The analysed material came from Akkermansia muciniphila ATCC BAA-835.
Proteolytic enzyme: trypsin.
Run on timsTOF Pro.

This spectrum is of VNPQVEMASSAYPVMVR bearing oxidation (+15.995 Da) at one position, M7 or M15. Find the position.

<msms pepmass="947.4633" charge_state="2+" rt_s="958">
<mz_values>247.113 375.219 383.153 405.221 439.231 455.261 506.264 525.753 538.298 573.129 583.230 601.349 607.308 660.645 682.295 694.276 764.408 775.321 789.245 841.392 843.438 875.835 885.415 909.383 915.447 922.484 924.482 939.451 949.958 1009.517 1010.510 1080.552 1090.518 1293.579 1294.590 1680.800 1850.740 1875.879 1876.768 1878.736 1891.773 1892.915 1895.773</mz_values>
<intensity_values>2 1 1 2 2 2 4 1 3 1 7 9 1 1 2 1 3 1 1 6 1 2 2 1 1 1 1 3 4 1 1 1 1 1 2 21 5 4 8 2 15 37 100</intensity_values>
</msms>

The ion evidence from y5 at 601.349, y6 at 764.408 and b8 at 885.415 matches a modified M7 and not a modification on M15. The modified site is M7, giving VNPQVEM[Oxidation]ASSAYPVMVR.

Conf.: almost certain
Annotation: 1680.800 is y15, 601.349 is y5, 538.298 is b5, 764.408 is y6, 439.231 is b4, 885.415 is b8, 922.484 is y8, 1080.552 is y10, 1009.517 is y9, 1293.579 is b12